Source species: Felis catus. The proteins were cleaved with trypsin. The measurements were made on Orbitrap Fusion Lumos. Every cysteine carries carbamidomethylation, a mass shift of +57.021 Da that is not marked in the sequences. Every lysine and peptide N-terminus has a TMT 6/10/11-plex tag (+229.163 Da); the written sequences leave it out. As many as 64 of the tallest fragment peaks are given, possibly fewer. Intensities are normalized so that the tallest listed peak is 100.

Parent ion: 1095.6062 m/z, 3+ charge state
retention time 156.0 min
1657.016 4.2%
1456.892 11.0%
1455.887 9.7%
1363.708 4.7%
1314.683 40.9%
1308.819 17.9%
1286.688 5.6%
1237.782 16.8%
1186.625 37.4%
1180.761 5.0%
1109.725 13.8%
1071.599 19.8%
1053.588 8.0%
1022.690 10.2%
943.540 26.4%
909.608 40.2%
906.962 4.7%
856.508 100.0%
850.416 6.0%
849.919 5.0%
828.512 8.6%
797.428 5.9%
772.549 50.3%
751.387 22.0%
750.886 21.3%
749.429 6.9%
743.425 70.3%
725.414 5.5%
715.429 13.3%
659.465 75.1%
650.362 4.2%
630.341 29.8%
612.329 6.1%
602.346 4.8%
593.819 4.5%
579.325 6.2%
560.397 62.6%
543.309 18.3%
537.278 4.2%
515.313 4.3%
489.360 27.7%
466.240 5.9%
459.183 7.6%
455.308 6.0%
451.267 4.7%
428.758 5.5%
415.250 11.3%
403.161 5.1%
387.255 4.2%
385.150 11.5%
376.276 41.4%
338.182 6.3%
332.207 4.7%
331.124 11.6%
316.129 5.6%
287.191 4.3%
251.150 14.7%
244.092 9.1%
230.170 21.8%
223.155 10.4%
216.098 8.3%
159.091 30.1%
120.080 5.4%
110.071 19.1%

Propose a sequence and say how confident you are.
GQQSLLSQDQWESLFAGASLHLVALK (0.99)

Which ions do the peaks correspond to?
y_1 at 376.28, y_2 at 489.36, y_3 at 560.40, y_4 at 659.47, y_5 at 772.55, y_6 at 909.61, y_6++ at 455.31, y_7 at 1022.69, y_8 at 1109.73, y_9 at 1180.76, y_10 at 1237.78, y_11 at 1308.82, y_12 at 1455.89, y_14++ at 828.51, b_1 at 287.19, b_2 at 415.25, b_3 at 543.31, b_4 at 630.34, b_5 at 743.43, b_6 at 856.51, b_7 at 943.54, b_8 at 1071.60, b_9 at 1186.63, b_10 at 1314.68, b_4-H2O at 612.33, b_5-H2O at 725.41, b_8-H2O at 1053.59, a_2 at 387.26, a_3 at 515.31, a_4 at 602.35, a_5 at 715.43, a_10 at 1286.69, QS internal at 216.10, LH-CO internal at 223.16, QD internal at 244.09, LH internal at 251.15, WE internal at 316.13, SQD internal at 331.12, SLH internal at 338.18, WES-H2O internal at 385.15, WES internal at 403.16, SLHL internal at 451.27, SQDQ internal at 459.18, Imm-H at 110.07, Imm-F at 120.08, Imm-W at 159.09, tag ion at 230.17, y_12 isotope at 1456.89

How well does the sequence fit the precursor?
Using the theoretical m/z of 1095.6063, one obtains an error of -0.1 ppm.

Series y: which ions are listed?
y1, y2, y3, y4, y5, y6, y7, y8, y9, y10, y11, y12 and y14.